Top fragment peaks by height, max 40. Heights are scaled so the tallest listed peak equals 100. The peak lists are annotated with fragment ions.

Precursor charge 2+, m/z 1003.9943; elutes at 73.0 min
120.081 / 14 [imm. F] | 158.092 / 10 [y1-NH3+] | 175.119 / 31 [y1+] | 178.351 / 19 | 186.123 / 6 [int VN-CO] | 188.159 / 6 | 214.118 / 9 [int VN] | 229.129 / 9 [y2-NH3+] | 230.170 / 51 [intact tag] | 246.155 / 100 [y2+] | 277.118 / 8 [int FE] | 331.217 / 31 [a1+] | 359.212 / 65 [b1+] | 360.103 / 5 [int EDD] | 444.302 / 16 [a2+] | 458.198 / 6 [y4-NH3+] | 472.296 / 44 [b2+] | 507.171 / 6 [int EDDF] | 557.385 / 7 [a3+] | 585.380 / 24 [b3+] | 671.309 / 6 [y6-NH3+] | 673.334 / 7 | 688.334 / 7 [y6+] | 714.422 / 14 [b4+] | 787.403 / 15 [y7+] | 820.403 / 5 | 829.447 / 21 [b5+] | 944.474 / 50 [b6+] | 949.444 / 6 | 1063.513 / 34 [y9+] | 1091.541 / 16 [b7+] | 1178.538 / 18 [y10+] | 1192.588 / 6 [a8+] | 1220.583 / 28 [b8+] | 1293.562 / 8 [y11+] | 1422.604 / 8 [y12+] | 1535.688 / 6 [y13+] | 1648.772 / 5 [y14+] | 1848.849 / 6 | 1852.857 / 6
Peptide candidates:
1. [+229.1629]-ELIEDDFEVNVNDAR (confident)
Modifications: a TMT 6/10/11-plex tag on the N-terminus | Precursor mass error: -2.7 ppm | Matched intensity: 93% | Bonds covered: 11 of 14 | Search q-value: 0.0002 | From protein: ESF1 homolog (ESF1, Q9H501) | Residues: 747-761 | Measured neutral mass: 2005.974 Da | Residues the ladder does not order: N10-D13

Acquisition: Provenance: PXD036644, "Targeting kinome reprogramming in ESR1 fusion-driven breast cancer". Species in the dataset: Homo sapiens and Mus musculus. The digesting enzyme was trypsin. Setup: LTQ Orbitrap, HCD.